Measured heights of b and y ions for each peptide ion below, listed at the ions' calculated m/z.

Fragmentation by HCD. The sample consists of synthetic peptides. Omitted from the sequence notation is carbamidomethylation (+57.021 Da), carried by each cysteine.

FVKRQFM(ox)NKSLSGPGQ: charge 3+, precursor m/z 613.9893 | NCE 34
1. 1195.641 = 20 b(9)
2. 1067.546 = 60 b(8)
3. 953.503 = 40 b(7)
4. 887.458 = 20 y(9)
5. 847.446 = 90 b(15)^2+
6. 846.946 = 10 y(15)^2+
7. 806.467 = 140 b(6)
8. 797.412 = 90 y(14)^2+
9. 773.415 = 20 y(8)
10. 770.409 = 240 b(13)^2+
11. 741.898 = 60 b(12)^2+
12. 698.382 = 60 b(11)^2+
13. 659.399 = 60 b(5)
14. 645.320 = 20 y(7)
15. 641.840 = 120 b(10)^2+
16. 598.324 = 100 b(9)^2+
17. 534.276 = 50 b(8)^2+
18. 531.340 = 60 b(4)
19. 477.255 = 20 b(7)^2+
20. 445.204 = 50 y(5)
21. 403.737 = 10 b(6)^2+
22. 358.172 = 190 y(4)
23. 301.151 = 580 y(3)
24. 247.144 = 120 b(2)
25. 204.098 = 280 y(2)
26. 147.076 = 1000 y(1)

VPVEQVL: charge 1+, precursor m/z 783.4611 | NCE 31
1. 684.393 = 160 y(6)
2. 652.366 = 300 b(6)
3. 553.298 = 1000 b(5)
4. 488.271 = 30 y(4)
5. 425.239 = 380 b(4)
6. 359.229 = 30 y(3)
7. 296.197 = 150 b(3)
8. 231.170 = 60 y(2)
9. 197.128 = 470 b(2)
10. 132.102 = 60 y(1)

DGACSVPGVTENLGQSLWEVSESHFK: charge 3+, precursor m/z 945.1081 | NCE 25
1. 1533.733 = 20 y(13)
2. 1348.653 = 20 y(11)
3. 1295.616 = 10 y(23)^2+
4. 1215.600 = 40 y(22)^2+
5. 1172.084 = 50 y(21)^2+
6. 1148.537 = 30 y(9)
7. 1122.550 = 1000 y(20)^2+
8. 1074.024 = 20 y(19)^2+
9. 995.979 = 40 y(17)^2+
10. 962.458 = 30 y(8)
11. 843.367 = 20 b(9)
12. 833.415 = 20 y(7)
13. 734.347 = 50 y(6)
14. 590.224 = 140 b(6)
15. 518.272 = 20 y(4)
16. 491.155 = 50 b(5)
17. 404.123 = 70 b(4)
18. 294.181 = 10 y(2)
19. 244.093 = 40 b(3)
20. 173.056 = 20 b(2)

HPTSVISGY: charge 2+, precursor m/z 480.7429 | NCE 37
1. 779.405 = 10 b(8)
2. 635.351 = 60 b(6)
3. 522.267 = 280 b(5)
4. 423.199 = 100 b(4)
5. 336.167 = 30 b(3)
6. 326.135 = 60 y(3)
7. 239.103 = 470 y(2)
8. 235.119 = 1000 b(2)
9. 182.081 = 980 y(1)